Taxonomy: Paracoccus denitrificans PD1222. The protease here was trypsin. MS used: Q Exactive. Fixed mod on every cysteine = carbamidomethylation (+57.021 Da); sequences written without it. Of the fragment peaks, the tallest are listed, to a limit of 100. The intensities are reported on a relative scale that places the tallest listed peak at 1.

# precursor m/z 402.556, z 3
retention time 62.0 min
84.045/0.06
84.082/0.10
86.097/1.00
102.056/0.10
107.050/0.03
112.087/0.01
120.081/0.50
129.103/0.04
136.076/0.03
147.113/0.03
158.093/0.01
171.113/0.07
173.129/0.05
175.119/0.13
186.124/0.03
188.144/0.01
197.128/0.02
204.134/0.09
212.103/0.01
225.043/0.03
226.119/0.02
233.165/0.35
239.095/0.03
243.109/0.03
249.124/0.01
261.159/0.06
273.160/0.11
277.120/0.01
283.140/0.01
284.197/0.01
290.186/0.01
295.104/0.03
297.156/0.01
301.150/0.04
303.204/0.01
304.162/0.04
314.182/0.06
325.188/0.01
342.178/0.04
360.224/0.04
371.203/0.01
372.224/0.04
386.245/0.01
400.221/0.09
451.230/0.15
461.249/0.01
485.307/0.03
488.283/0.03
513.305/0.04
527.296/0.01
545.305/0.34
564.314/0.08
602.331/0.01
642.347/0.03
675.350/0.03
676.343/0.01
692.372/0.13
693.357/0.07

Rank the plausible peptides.
KGDVIEIFER
ID confidence: 99%

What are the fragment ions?
y1 (175.119), y2 (304.162), y3 (451.230), y3++ (226.119), y4 (564.314), y5 (693.357), b2 (186.124), b3 (301.150), b4 (400.221), b5 (513.305), b6 (642.347), y1-NH3 (158.093), y5-H2O (675.350), b3-H2O (283.140), a3 (273.160), a4 (372.224), a5 (485.307), int. IF-CO (233.165), int. FE-CO (249.124), int. IF (261.159), int. FE (277.120), E-H2O immonium (84.045), K-NH3 immonium (84.082), L/I immonium (86.097), E immonium (102.056), R-NH3 immonium (112.087), F immonium (120.081)